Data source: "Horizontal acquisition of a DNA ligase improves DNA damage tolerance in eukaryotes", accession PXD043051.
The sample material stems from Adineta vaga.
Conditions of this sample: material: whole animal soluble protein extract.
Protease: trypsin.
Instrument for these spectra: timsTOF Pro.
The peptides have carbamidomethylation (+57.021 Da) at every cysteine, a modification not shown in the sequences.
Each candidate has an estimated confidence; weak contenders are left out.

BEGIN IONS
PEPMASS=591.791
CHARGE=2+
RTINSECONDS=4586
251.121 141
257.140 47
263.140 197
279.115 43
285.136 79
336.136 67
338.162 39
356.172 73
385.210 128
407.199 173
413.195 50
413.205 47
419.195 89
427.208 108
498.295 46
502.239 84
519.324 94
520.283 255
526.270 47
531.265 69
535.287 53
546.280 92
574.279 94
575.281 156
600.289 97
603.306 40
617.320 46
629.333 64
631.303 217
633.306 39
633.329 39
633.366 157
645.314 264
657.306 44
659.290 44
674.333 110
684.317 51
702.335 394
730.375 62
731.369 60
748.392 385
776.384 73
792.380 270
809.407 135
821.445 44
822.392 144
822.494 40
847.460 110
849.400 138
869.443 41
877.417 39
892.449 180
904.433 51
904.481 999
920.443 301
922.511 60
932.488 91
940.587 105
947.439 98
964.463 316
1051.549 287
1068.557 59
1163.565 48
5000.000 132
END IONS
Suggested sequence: MFGVDILMEK, 45% or MFGVDIIMEK, 45%
The sequence fits with Ile and with Leu.
Neutral mass: 1181.567 Da
Ions assigned, taking the likeliest candidate:
251.121,a2
279.115,b2
336.136,b3
385.210,internal GVDI
407.199,y3
419.195,internal FGVD
520.283,y4
526.270,y9 2+
633.366,y5
645.314,b6-H2O
730.375,y6-H2O
731.369,y6-NH3
748.392,y6
847.460,y7
904.481,y8
1051.549,y9